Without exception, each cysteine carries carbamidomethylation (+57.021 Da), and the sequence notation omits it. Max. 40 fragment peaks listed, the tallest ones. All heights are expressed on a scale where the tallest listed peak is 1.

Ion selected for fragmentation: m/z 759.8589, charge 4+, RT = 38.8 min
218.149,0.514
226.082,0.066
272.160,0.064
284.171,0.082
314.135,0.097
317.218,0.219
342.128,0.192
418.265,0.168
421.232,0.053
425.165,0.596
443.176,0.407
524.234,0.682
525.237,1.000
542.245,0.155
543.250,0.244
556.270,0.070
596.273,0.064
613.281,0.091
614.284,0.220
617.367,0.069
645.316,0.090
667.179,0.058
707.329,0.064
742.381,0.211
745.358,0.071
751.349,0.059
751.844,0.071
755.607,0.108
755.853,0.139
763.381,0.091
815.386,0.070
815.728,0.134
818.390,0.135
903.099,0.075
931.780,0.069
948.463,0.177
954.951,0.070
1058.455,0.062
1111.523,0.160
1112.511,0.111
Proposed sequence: (ac)-NSSYVHGGVDASGKPQEAVYGQNDIHHK, 30%
Precursor neutral mass: 3035.406 Da
Fragment matches:
948.46  y8
1111.52  y9
755.85  p-NH3++++ 13C
818.39  y14++
755.61  p-NH3++++
763.38  y6
284.17  y2
556.27  y9++
815.39  y23+++
954.95  b19-NH3++
931.78  y26+++
226.08  b2-H2O
1058.46  b10
421.23  y3

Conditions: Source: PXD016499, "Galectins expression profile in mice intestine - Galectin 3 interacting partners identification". The sample is from Mus musculus. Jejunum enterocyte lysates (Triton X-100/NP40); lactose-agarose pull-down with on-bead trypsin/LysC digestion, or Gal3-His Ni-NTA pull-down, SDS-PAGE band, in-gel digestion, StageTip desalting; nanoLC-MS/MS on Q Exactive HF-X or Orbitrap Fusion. Conditions of this sample: strain: C57BL/6; material: jejunum enterocytes. Proteins were subjected to digestion with trypsin. Fragmentation method: HCD.